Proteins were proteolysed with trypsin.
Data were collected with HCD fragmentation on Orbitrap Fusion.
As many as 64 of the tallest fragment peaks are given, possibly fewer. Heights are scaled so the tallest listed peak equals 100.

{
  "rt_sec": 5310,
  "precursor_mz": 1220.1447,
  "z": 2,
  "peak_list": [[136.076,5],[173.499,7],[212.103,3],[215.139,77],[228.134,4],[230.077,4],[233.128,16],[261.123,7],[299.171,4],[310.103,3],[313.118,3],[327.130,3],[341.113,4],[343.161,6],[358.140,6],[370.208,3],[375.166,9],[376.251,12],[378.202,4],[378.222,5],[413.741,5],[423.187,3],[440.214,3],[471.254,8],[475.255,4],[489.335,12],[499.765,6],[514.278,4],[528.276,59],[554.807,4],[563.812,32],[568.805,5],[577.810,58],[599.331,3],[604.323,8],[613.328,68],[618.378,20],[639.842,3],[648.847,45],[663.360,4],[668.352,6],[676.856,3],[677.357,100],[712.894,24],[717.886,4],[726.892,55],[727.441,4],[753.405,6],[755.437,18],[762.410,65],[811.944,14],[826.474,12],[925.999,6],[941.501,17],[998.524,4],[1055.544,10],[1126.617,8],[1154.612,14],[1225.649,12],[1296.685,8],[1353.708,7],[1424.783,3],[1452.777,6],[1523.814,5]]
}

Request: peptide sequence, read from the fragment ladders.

The precursor ion at m/z 1220.1447 carries charge 2+, so its neutral mass is 2438.275 Da.

With water plus a proton (19.018) as the starting point, the y ladder from the C-terminus reads:
y2 215.139: +196.121 = perhaps P + V (order unknown)
y3 378.202: +163.063 = Y
y4 475.255: +97.053 = P
Subtract the last y ion from the whole peptide (MH+): 1964.03 = a gap (residues unknown)

From the N-terminus, the b series, with one proton (1.007) as its origin:
b1 376.251: +375.244 = A with the terminal +304.21
b2 489.335: +113.084 = L/I
b3 618.378: +129.043 = E
b4 755.437: +137.059 = H
b5 826.474: +71.037 = A
b6 941.501: +115.027 = D
b7 998.524: +57.023 = G
b8 1055.544: +57.020 = G
b9 1154.612: +99.068 = V
b10 1225.649: +71.037 = A
b11 1296.685: +71.036 = A
b12 1353.708: +57.023 = G
b13 1452.777: +99.069 = V
b14 1523.814: +71.037 = A

The complement of y 475.255 lies 441.22 from b 1523.814: a gap (residues unknown)

Result: (tmtpro)-ALEHADGGVAAGVA[441.22 Da]PY[196.121 Da], incomplete where a mass is shown. Read L as L or I.

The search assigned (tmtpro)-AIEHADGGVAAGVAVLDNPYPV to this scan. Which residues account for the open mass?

441.22: VLDN, 441.222 by calculation
196.121: PV, 196.121 by calculation
Its calculated mass is 2438.277 Da, and the precursor gives 2438.275.

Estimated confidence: 0.99
Peak labels: 215.139 y2 | 378.202 y3 | 475.255 y4 | 376.251 b1 | 489.335 b2 | 618.378 b3 | 755.437 b4 | 826.474 b5 | 941.501 b6 | 998.524 b7 | 1055.544 b8 | 1154.612 b9 | 1225.649 b10 | 1296.685 b11 | 648.847 b11²⁺ | 1353.708 b12 | 677.357 b12²⁺ | 1452.777 b13 | 726.892 b13²⁺ | 1523.814 b14 | 762.410 b14²⁺ | 811.944 b15²⁺ | 925.999 b17²⁺ | 639.842 b11-H2O²⁺ | 668.352 b12-H2O²⁺ | 717.886 b13-H2O²⁺ | 753.405 b14-H2O²⁺ | 727.441 a4 | 1126.617 a9 | 1424.783 a13 | 212.103 int. NP | 228.134 int. GVA | 230.077 int. DN | 233.128 int. PY-CO | 261.123 int. PY | 299.171 int. GVAA | 327.130 int. DNP | 343.161 int. LDN | 375.166 int. NPY | 440.214 int. LDNP | 136.076 imm(Y)